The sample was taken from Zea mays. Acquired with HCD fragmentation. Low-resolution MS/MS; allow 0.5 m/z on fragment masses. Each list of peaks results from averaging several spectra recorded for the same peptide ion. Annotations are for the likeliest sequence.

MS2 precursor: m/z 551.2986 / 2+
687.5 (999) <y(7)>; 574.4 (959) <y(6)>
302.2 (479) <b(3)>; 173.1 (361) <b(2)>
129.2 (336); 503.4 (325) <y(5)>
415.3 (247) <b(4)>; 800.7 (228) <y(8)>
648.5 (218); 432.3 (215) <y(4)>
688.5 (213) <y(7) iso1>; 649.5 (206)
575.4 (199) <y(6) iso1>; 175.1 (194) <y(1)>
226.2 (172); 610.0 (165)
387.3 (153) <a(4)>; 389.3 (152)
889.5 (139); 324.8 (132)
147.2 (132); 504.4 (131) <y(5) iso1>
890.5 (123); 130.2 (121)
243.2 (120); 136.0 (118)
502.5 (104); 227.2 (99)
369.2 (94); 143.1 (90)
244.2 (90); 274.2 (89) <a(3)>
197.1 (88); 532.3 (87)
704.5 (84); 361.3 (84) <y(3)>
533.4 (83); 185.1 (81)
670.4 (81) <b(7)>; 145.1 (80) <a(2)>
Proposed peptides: {"GDEIIAAASVR": "99%"}
Elemental formula: C46H80N14O17
Calculated monoisotopic mass: 1100.5826 Da
Intensity explained: 62%
Order taken from the database: G1-D2, S9-V10